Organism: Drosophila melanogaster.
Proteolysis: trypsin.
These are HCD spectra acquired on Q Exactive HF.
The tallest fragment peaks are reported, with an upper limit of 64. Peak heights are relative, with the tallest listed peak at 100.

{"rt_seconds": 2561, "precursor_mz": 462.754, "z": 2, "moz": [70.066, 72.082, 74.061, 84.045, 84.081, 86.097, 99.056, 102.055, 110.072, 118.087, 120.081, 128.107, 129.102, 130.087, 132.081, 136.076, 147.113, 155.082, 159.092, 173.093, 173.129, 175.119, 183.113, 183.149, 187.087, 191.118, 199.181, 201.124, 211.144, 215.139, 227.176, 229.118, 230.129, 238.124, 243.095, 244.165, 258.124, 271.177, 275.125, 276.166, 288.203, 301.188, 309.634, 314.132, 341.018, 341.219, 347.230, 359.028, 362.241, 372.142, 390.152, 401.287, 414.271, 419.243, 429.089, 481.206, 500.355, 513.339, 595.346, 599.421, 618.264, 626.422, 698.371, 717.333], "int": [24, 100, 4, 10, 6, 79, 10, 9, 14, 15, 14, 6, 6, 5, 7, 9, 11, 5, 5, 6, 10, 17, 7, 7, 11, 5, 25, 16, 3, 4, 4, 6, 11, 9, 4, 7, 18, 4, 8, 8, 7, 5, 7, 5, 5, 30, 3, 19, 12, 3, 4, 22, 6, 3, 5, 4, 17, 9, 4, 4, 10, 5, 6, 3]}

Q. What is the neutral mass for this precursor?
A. M = (m/z − 1.00728) × 2 = 923.493 Da.

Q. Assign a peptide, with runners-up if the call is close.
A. VTETFSLK - highly likely

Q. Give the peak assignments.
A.
imm(V)	72.082
imm(L/I)	86.097
b2	201.124
imm(F)	120.081
y1	147.113
a2	173.129
imm(E-H2O)	84.045
imm(E)	102.055
b2-H2O	183.113
y1-H2O	129.102
imm(K-NH3)	84.081
y1-NH3	130.087
imm(T)	74.061
y5	595.346
y3	347.230
Probable co-eluting peptide: EAPLVLGPK, charge 2, m/z 462.28; its peaks: y2 244.165, y3 301.188, y4 414.271, y5 513.339, y6 626.422